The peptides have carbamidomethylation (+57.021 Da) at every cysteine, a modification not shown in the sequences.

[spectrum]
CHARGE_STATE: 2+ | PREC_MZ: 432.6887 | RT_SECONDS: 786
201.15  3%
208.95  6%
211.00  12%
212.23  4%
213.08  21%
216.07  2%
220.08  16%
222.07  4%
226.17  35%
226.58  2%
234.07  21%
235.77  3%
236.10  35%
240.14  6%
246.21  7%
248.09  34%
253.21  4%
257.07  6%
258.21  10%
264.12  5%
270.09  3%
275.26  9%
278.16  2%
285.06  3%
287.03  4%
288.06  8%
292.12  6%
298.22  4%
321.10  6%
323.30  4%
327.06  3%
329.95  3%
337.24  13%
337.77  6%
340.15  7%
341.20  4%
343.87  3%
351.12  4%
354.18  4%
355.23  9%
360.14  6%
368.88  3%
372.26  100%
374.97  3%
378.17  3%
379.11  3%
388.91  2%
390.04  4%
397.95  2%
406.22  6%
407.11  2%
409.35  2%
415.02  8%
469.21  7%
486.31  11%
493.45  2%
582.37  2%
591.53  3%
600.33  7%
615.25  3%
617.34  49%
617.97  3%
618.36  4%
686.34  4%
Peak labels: 220.08 (a2), 248.09 (b2), 258.21 (y2-NH3), 275.26 (y2), 351.12 (a3), 355.23 (y3-NH3), 372.26 (y3), 379.11 (b3), 486.31 (y4), 600.33 (y5-NH3), 617.34 (y5)
Top hit: SCMNPQK
Conf.: 99%
Could also be: none found
Chemical formula: C33H57N11O12S2 | Calculated mass: 863.3630 Da | Error: -0.1 ppm | Explained intensity: 43% | Bonds covered: 4 of 6 | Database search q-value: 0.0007 | Protein: A-kinase anchor protein 11 (AKAP11, Q9UKA4) | Precursor neutral mass: 863.363 Da

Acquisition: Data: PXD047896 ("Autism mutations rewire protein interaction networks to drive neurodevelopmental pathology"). The biological source of the sample is Homo sapiens. Conditions of this sample: method: Orbitrap Fusion Lumos, label-free. Proteins were cut into peptides with trypsin. Fragmentation method: HCD. Low-resolution MS/MS; allow 0.5 m/z on fragment masses.